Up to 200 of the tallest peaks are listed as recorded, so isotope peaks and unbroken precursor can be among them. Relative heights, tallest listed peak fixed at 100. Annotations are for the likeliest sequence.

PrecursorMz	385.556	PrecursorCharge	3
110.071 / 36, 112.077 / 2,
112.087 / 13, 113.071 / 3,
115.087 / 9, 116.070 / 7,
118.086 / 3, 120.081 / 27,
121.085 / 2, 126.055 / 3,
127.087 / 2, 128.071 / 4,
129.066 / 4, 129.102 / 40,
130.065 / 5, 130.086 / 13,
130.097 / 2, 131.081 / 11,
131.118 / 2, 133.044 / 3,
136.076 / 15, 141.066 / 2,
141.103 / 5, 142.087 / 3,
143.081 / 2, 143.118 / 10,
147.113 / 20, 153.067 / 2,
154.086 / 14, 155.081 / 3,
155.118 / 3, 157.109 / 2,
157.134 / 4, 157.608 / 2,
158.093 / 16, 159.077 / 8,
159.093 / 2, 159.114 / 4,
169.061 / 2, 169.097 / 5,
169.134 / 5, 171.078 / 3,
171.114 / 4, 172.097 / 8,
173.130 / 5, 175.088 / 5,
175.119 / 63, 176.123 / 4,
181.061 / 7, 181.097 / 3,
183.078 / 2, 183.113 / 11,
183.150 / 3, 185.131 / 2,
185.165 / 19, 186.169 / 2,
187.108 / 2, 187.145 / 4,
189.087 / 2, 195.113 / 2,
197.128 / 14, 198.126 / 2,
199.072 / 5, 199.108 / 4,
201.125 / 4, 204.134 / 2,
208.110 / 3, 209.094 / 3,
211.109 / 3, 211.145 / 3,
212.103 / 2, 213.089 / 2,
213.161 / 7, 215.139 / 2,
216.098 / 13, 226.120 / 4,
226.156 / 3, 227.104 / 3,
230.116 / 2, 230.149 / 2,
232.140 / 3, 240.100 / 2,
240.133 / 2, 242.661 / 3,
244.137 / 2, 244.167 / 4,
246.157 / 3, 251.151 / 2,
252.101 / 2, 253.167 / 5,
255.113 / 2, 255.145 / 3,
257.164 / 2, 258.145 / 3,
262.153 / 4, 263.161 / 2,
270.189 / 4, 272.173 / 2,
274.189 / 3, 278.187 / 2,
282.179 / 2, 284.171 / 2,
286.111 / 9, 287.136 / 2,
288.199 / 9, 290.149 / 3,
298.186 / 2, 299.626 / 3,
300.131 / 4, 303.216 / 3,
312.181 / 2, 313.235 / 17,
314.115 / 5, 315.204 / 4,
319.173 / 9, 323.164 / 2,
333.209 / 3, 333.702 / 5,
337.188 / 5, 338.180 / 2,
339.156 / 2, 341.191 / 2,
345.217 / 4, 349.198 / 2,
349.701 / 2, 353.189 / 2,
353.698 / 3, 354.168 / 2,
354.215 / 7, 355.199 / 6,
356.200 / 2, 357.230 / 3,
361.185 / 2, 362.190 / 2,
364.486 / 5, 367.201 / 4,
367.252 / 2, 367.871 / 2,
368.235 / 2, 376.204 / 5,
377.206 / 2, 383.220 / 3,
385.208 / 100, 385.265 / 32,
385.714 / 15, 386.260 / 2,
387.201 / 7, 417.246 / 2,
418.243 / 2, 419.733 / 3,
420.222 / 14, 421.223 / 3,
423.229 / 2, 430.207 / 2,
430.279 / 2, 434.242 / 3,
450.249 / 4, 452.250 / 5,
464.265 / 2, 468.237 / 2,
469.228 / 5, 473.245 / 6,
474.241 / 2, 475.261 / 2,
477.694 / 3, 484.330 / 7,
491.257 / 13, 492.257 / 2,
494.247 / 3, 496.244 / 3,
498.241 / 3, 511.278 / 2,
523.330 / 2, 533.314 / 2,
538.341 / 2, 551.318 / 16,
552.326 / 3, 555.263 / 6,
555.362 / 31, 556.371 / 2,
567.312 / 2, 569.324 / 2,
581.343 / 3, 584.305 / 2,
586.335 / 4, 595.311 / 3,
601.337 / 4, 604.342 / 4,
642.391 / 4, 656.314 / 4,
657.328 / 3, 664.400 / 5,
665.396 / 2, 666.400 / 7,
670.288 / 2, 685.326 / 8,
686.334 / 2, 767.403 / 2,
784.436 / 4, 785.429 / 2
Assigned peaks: y1 175.119; y2 262.153; y3 319.173; y4 420.222; y5 491.257; y6 604.342; b2 226.156; b3 355.199; b4 452.250; b5 551.318; b6 664.400; y1-H2O 157.109; y1-NH3 158.093; y2-H2O 244.137; y5-H2O 473.245; y6-H2O 586.335; b3-H2O 337.188; b3-H2O²⁺ 169.097; b4-H2O 434.242; b5-H2O 533.314; int. ATG-H2O 212.103; int. ATG 230.116; imm. R-NH3 112.087; y1+i 176.123; b3+i 356.200; y4+i 421.223; y5+i 492.257; b5+i 552.326
Putative peptide: KPEPVLATGSR
Conf.: confident
Elemental formula: C50H87N15O16
Calculated mass: 1153.6455 Da
Backbone bonds with an ion: 9 of 10
Taxon: Homo sapiens
Neutral mass: 1153.646 Da
Residues the ladder does not order: K1-P2

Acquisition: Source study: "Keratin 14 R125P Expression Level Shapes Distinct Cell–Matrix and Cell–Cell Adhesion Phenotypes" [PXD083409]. Sampled organism(s): Homo sapiens. The sample: material: integrin adhesion complexes from keratinocytes; time: 72 h culture; extract: DTBP-crosslinked integrin adhesion complex isolation, in-gel trypsin digestion. The protein sample was treated with trypsin for digestion. Instrument = Q Exactive HF.